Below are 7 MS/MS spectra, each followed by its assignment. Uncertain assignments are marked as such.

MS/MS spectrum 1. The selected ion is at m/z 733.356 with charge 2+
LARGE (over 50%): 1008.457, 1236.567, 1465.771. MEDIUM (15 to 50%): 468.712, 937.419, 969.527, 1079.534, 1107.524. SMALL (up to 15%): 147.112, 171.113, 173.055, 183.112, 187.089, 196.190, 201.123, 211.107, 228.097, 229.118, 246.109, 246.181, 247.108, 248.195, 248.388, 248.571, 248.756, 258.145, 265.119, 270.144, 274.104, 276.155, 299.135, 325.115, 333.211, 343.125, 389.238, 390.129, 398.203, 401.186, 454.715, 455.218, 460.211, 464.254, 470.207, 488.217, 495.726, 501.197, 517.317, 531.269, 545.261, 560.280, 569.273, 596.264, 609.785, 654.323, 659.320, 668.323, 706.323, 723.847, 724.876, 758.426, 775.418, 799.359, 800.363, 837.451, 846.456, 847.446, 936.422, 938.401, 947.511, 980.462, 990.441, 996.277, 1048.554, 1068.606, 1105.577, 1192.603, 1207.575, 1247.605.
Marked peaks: 147.112: y1, 173.055: b2, 246.109: a3, 258.145: y2-H2O, 274.104: b3, 276.155: y2, 343.125: b4-H2O, 389.238: y3, 501.197: b6-H2O, 775.418: y7, 846.456: y8, 947.511: y9, 1048.554: y10, 1105.577: y11, 1192.603: y12
Proposed peptide: N(+0.98)GTSGTTAGSEILEK, probability 90%

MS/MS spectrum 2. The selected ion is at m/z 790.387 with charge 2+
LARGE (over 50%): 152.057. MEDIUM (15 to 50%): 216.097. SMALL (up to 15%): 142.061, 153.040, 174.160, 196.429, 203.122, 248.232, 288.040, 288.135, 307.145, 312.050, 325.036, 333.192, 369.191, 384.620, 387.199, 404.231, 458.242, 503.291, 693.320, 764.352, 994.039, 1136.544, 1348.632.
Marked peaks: 216.097: b2, 307.145: y2, 693.320: y6, 764.352: y7, 1136.544: y10
Proposed peptide: TNINMIQAVGTEC(+57.02)K isolated at M+1, probability 90%

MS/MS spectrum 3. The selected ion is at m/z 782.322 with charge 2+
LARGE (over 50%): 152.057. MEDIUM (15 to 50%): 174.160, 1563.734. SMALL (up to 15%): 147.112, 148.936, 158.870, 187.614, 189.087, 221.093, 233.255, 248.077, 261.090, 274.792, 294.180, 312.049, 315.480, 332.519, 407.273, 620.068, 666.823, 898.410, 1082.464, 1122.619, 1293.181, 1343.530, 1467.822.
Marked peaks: 147.112: y1, 221.093: b2, 294.180: y2, 407.273: y3, 1082.464: y10
Proposed peptide: YGMEGDSDDDALFK isolated at M+1, probability 90%

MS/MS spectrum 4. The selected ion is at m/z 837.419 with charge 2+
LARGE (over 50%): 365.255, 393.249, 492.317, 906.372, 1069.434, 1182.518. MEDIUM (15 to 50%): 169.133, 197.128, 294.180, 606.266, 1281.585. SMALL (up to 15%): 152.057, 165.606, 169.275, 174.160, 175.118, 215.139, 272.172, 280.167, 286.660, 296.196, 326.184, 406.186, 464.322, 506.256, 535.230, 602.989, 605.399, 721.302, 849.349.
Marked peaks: 169.133: a2, 175.118: y1, 197.128: b2, 294.180: b3, 296.196: internal PVV, 365.255: a4, 393.249: b4, 406.186: y3, 464.322: a5, 492.317: b5, 535.230: y4, 605.399: b6, 606.266: y5, 849.349: y7, 906.372: y8, 1069.434: y9, 1182.518: y10, 1281.585: y11
Proposed peptide: (+26.02)-LGPVVIYGQDAEC(+57.02)AR, probability 90%

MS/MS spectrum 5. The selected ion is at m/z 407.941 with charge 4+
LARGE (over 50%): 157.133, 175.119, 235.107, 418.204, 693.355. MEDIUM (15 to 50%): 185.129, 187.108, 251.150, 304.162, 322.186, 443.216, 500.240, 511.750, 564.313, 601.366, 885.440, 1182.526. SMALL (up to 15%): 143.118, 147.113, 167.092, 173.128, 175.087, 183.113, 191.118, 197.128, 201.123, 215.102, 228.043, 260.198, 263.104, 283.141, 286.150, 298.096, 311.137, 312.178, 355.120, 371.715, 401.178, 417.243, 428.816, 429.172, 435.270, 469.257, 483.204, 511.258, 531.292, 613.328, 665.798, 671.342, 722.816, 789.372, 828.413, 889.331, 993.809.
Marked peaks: 157.133: a2, 175.119: y1, 185.129: b2, 312.178: y2, 443.216: y7 2+, 500.240: y3, 511.750: y8 2+, 613.328: y4, 722.816: y11 2+, 885.440: y7, 1182.526: y9
Proposed peptide: ALDFC(+57.02)HSQGIM(+57.02)HR, probability 30%; ALDFC(+57.02)H(+57.02)SQGIMHR, probability 25%; ALDFC(+57.02)HSQGIMH(+57.02)R, probability 15%; something else, probability 30%

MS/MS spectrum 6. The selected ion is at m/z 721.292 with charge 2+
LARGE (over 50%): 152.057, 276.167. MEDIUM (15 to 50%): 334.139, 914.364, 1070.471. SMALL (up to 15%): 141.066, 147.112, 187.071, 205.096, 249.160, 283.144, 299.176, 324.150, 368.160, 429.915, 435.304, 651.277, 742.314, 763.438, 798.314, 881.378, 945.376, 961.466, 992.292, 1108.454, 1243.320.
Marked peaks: 187.071: b2, 276.167: y2, 334.139: b3, 651.277: y5, 798.314: y6, 881.378: y7-CH4SO, 945.376: y7, 1108.454: y8
Proposed peptide: GEFYFM(+15.99)EMN(+0.98)TR, probability 95%

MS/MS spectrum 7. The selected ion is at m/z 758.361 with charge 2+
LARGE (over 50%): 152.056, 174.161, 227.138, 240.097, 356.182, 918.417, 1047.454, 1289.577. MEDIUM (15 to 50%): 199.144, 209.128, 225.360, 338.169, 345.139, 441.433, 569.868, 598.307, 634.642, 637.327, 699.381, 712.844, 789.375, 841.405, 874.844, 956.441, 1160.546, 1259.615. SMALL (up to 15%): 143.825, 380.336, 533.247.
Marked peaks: 199.144: a2, 209.128: b2-H2O, 227.138: b2, 338.169: b3-H2O, 356.182: b3, 598.307: b5, 789.375: y6, 918.417: y7, 1047.454: y8, 1160.546: y9, 1289.577: y10
Proposed peptide: (+26.02)-ISELEEELENER, probability 35%; something else, probability 65%

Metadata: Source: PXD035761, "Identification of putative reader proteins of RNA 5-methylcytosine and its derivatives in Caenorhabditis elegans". Material from Caenorhabditis elegans was analysed. The protease here was trypsin. Acquisition was done on Q Exactive. Fragments with a clear isotope pattern were recalculated as singly charged ions.